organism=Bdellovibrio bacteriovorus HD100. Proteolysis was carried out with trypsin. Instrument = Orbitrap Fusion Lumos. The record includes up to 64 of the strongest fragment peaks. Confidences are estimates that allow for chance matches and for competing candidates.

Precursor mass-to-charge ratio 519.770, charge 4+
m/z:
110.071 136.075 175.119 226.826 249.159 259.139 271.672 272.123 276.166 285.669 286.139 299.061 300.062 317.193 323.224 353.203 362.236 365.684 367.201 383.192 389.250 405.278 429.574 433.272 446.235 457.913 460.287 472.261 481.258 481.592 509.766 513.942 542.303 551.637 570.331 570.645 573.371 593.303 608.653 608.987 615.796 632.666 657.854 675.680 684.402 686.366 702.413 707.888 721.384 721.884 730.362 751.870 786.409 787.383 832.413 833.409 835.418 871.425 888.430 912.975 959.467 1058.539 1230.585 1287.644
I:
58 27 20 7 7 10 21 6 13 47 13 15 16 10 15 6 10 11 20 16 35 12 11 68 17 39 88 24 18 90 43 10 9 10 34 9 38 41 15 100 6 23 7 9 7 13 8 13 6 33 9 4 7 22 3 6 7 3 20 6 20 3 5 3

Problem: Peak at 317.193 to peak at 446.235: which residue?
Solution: The spacing comes out at 129.042. That corresponds to glutamate (E), residue mass 129.043.

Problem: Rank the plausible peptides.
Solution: [+304.2071]-GAHYLGDVATGHFEAAR
How sure: high

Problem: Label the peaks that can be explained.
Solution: 175.119 (y1) | 317.193 (y3) | 446.235 (y4) | 593.303 (y5) | 730.362 (y6) | 365.684 (y6 2+) | 787.383 (y7) | 888.430 (y8) | 959.467 (y9) | 1058.539 (y10) | 1230.585 (y12) | 615.796 (y12 2+) | 362.236 (b1) | 433.272 (b2) | 570.331 (b3) | 285.669 (b3 2+) | 367.201 (b4 2+) | 509.766 (b7 2+) | 871.425 (b14-H2O 2+) | 405.278 (a2) | 272.123 (GDV internal) | 286.139 (LGD internal) | 110.071 (imm(H)) | 136.075 (imm(Y))

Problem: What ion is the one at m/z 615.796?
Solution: m/z: 615.796 | Ion: y12 2+ | Description: the last 12 residues (GDVATGHFEAAR), charge 2+